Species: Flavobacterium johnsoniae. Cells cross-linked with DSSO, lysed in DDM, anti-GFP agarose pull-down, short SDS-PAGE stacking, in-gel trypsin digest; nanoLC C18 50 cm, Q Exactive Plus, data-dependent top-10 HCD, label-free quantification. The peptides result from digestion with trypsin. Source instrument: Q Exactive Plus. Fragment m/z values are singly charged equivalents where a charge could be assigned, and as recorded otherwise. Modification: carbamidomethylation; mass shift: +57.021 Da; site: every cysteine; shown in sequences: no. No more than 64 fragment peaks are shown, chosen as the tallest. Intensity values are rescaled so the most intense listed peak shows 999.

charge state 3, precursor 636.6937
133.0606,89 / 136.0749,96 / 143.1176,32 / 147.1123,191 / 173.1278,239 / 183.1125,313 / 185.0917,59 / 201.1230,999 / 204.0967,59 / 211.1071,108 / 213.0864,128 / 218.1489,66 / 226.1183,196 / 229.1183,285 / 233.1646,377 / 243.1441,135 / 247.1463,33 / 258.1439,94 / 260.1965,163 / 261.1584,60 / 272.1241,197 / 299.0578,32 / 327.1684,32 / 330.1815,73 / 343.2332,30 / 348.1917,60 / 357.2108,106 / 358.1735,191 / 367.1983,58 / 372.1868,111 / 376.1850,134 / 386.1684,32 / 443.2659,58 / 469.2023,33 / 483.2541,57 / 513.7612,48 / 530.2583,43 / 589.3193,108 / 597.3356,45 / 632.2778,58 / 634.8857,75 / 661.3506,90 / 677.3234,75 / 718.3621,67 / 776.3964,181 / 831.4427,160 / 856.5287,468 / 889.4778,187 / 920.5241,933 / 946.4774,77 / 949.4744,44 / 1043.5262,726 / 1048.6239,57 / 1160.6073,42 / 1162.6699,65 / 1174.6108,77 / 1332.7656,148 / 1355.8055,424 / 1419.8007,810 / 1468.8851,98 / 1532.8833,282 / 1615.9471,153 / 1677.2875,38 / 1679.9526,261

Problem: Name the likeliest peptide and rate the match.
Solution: {"EVFISGLNKPFGM[Oxidation]LVLK": "99%"}

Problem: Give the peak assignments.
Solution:
147.1123,y1
260.1965,y2
920.5241,y8
1048.6239,y9
1162.6699,y10
1332.7656,y12
1419.8007,y13
1532.8833,y14
1679.9526,y15
229.1183,b2
376.1850,b3
856.5287,y8-64
1355.8055,y13-64
1468.8851,y14-64
1615.9471,y15-64
211.1071,b2-18
358.1735,b3-18
201.1230,a2
348.1917,a3
233.1646,int FI-28
243.1441,int NK
258.1439,int ISG
261.1584,int FI
372.1868,int SGLN

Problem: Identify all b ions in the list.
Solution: b2 and b3.

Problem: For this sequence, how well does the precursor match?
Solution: The expected m/z is 636.6936, making the error +0.1 ppm.

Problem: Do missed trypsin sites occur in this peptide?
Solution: No missed sites.